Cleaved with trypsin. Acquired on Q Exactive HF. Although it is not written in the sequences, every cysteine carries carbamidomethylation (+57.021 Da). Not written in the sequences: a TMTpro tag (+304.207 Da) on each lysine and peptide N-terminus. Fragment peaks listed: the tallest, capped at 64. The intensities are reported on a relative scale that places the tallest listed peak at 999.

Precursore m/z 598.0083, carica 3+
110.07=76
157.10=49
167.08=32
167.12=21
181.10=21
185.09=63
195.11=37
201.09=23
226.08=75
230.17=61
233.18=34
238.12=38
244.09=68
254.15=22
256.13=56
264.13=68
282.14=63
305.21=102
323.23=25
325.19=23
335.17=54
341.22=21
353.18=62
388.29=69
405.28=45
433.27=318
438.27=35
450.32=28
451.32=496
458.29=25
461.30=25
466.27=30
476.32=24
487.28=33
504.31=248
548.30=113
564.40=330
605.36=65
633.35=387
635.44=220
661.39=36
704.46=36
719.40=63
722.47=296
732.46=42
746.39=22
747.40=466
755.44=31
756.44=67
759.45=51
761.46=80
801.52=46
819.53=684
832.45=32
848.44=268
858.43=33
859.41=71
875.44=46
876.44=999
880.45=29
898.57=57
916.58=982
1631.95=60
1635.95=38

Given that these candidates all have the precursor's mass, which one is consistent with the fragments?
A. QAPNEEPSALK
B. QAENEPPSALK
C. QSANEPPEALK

B

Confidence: high, 99%
Identified fragments: 451.32 is y1; 564.40 is y2; 635.44 is y3; 722.47 is y4; 819.53 is y5; 916.58 is y6; 433.27 is b1; 504.31 is b2; 633.35 is b3; 747.40 is b4; 876.44 is b5; 704.46 is y4-H2O; 801.52 is y5-H2O; 898.57 is y6-H2O; 487.28 is b2-NH3; 858.43 is b5-H2O; 859.41 is b5-NH3; 405.28 is a1; 476.32 is a2; 605.36 is a3; 719.40 is a4; 848.44 is a5; 157.10 is int(PS-CO); 167.08 is int(PS-H2O); 167.12 is int(PP-CO); 185.09 is int(PS); 195.11 is int(PP); 201.09 is int(AE); 226.08 is int(EN-H2O); 238.12 is int(PSA-H2O); 244.09 is int(EN); 256.13 is int(PSA); 264.13 is int(PPS-H2O); 282.14 is int(PPS); 353.18 is int(PPSA); 466.27 is int(PPSAL); 305.21 is cleaved tag